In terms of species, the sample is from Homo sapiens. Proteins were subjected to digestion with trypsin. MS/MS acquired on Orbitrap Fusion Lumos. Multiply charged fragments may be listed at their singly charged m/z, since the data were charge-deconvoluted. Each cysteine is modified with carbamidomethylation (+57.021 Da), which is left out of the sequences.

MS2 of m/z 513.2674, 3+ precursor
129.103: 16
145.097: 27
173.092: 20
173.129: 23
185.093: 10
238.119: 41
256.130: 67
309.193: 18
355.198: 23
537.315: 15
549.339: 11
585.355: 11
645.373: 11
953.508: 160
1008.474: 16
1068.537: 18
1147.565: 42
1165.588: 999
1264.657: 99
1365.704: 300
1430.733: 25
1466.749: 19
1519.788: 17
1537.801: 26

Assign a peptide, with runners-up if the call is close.
ATTVPDFQETR[Label:13C(6)15N(4)]PR[Label:13C(6)15N(4)] 99%

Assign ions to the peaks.
1165.588	y9
1365.704	y11
953.508	y7
1264.657	y10
256.130	b3-H2O
145.097	a2
355.198	b4-H2O
173.092	b2
1466.749	y12
1068.537	y8
549.339	y4

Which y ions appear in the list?
y4, y7, y8, y9, y10, y11 and y12.